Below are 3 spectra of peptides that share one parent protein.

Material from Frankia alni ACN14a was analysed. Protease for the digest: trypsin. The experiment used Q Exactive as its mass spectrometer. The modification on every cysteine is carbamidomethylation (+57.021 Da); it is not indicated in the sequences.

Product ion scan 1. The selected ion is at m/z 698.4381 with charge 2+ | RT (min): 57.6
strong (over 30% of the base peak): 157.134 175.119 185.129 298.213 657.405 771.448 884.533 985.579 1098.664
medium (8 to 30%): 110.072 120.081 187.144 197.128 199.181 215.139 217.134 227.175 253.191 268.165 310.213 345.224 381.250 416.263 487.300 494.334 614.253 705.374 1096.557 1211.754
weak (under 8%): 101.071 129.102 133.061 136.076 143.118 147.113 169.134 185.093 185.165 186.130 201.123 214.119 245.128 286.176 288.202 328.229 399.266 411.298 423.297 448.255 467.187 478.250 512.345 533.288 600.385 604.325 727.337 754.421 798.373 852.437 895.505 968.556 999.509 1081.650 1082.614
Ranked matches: {"ALLLTINGIAAGLR": 0.99}
Assignments: y1 (175.119); y2 (288.202); y3 (345.224); y4 (416.263); y5 (487.300); y6 (600.385); y7 (657.405); y8 (771.448); y9 (884.533); y10 (985.579); y11 (1098.664); y12 (1211.754); b2 (185.129); b3 (298.213); b4 (411.298); b5 (512.345); y8-NH3 (754.421); y10-NH3 (968.556); b5-H2O (494.334); a2 (157.134); LT-CO internal (187.144); LT-H2O internal (197.128); LL-CO internal (199.181); LT internal (215.139); LL internal (227.175)

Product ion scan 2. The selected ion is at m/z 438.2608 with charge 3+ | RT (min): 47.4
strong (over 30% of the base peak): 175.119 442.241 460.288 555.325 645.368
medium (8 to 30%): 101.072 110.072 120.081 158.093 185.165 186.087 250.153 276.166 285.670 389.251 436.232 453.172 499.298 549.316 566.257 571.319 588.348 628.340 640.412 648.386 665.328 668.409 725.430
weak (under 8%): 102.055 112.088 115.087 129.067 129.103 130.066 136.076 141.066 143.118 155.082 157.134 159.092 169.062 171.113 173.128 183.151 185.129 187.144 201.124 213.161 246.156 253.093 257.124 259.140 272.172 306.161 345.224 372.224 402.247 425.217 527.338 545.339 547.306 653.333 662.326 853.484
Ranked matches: {"RLGDLLGQALTR": 0.99}
Assignments: y1 (175.119); y2 (276.166); y3 (389.251); y4 (460.288); y5 (588.348); y6 (645.368); b4 (442.241); b5 (555.325); b6 (668.409); b7 (725.430); b8 (853.484); y1-NH3 (158.093); y2-NH3 (259.140); y3-NH3 (372.224); y5-NH3 (571.319); y5-H2O^2 (285.670); y6-NH3 (628.340); b4-NH3 (425.217); a6 (640.412); LG-CO internal (143.118); AL-CO internal (157.134); LG internal (171.113); AL internal (185.129); GQ internal (186.087); GQA internal (257.124); imm(Q) (101.072); imm(R-NH3) (112.088)

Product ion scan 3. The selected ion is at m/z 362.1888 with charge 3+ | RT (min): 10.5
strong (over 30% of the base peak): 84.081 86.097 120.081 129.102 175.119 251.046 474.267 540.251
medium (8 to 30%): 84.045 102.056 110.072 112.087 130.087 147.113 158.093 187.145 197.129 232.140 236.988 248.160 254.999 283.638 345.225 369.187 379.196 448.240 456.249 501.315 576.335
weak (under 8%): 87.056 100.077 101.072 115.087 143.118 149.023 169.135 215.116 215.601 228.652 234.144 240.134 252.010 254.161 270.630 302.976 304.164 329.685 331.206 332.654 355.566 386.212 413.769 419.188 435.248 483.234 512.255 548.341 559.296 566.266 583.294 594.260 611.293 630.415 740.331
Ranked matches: {"RPDNGAELGR": 0.99}
Assignments: y1 (175.119); y2 (232.140); y3 (345.225); y4 (474.267); b2 (254.161); b3 (369.187); b4 (483.234); b5 (540.251); b5^2 (270.630); b6 (611.293); b7 (740.331); y1-NH3 (158.093); y2-NH3 (215.116); b6-NH3 (594.260); a5 (512.255); a6 (583.294); imm(E-H2O) (84.045); imm(L/I) (86.097); imm(N) (87.056); imm(E) (102.056); imm(R-NH3) (112.087)

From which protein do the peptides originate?
Phosphoenolpyruvate carboxylase (argE, Q0RT35).

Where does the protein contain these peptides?
RLGDLLGQALTR (77-88), RPDNGAELGR (107-116), ALLLTINGIAAGLR (962-975).

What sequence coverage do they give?
The peptides include 36 of the 978 residues of the protein (4%).